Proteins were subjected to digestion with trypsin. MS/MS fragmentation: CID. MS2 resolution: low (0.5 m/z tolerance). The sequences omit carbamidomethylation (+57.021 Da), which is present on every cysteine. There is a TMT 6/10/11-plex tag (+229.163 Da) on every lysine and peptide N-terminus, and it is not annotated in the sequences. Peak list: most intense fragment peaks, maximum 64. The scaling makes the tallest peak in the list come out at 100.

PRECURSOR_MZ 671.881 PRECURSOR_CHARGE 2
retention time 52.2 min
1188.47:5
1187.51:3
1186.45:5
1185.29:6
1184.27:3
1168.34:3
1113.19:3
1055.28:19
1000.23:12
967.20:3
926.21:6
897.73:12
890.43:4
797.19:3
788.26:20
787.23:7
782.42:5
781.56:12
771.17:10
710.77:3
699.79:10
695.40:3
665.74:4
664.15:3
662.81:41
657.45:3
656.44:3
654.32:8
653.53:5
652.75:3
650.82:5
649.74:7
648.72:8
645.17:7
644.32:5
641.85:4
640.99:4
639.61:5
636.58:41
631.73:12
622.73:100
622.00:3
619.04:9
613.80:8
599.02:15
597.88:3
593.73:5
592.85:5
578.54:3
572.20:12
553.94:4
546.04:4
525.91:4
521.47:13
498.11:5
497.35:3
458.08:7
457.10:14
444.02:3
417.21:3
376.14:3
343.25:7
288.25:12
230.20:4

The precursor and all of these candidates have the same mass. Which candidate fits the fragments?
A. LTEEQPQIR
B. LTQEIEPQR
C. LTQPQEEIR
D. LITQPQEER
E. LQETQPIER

C
b and y ions that find a matching peak: 7 for A, 6 for B, 12 for C, 5 for D and 5 for E.

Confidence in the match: confident
Marked peaks: 288.25 [y2]; 343.25 [b1]; 417.21 [y3]; 444.02 [b2]; 546.04 [y4]; 572.20 [b3]; 662.81 [prec-H2O 2+]; 771.17 [y6]; 797.19 [b5]; 926.21 [b6]; 1000.23 [y8]; 1055.28 [b7]; 1168.34 [b8]